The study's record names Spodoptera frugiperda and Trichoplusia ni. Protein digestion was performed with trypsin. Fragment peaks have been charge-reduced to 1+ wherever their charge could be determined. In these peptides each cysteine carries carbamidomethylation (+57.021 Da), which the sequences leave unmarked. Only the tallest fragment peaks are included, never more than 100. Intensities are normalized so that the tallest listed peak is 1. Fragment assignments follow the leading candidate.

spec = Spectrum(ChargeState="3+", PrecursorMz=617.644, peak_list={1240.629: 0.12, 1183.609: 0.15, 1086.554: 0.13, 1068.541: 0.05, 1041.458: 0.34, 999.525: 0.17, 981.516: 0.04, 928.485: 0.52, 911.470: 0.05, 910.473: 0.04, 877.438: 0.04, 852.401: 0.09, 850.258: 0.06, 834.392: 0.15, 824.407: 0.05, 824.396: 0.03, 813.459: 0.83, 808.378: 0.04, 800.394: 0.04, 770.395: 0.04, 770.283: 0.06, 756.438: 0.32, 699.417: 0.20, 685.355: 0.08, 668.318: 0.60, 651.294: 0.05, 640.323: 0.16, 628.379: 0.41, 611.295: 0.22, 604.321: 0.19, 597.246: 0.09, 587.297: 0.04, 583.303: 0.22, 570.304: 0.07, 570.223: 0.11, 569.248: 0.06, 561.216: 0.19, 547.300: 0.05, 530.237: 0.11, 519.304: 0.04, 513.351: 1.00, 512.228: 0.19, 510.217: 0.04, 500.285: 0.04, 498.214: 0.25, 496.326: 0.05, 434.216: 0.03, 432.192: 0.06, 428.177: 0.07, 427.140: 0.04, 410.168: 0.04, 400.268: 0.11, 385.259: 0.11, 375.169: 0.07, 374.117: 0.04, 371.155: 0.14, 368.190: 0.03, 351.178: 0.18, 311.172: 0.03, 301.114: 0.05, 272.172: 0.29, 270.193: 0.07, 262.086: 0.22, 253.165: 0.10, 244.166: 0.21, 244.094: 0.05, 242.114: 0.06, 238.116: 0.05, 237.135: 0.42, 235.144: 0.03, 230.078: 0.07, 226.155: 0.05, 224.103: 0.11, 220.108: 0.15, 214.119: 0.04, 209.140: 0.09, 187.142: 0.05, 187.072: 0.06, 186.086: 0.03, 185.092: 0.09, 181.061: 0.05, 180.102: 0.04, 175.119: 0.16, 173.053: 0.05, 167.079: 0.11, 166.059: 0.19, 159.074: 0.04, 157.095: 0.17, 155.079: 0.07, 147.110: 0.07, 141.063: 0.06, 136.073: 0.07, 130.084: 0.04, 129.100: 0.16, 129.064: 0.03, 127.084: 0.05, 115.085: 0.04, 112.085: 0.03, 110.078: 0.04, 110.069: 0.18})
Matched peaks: y1 +K at 147.11, y2 +P at 244.17, y3 +R at 400.27, y4 +L at 513.35, y5 +D at 628.38, y6 +A at 699.42, y7 +G at 756.44, y8 +G at 813.46, y9 +D at 928.49, y10 +A at 999.53, y11 +S at 1086.55, y12 +P at 1183.61, y13 +G at 1240.63, b2 +VH at 237.14, b3 +N at 351.18, b4 +M(+15.99) at 498.21, b5 +L at 611.30, b6 +G at 668.32, b8 +PS at 852.40, y1-NH3 at 130.08, y2-H2O at 226.16, y4-NH3 at 496.33, y9-H2O at 910.47, y10-H2O at 981.52, y11-H2O at 1068.54, y12-H2O(2+) at 583.30, b4-CH4SO at 434.22, b5-CH4SO at 547.30, b6-CH4SO at 604.32, b6-NH3 at 651.29, b8-H2O at 834.39, a2 at 209.14, a6 at 640.32, a8 at 824.41, int PS at 185.09, int GGA at 186.09, int AD at 187.07, int GPS-H2O at 224.10, int DGG at 230.08, int GPS at 242.11, int ADG at 244.09, int NM(+15.99) at 262.09, int LR at 270.19, int ADGG at 301.11, int PSAD at 371.16, int NM(+15.99)L at 375.17, int PSADG at 428.18, int NM(+15.99)LG at 432.19, int HNM(+15.99)L at 512.23, imm H at 110.07
ID: VHNM(+15.99)LGPSADGGADLRPK 99%
Modified residues: oxidation on M4
Chemical formula: C77H127N25O26S
Calculated monoisotopic mass: 1849.9105 Da
Bonds covered: 16 of 17
Precursor neutral mass: 1849.910 Da
Residues whose order the peaks leave open: V1-H2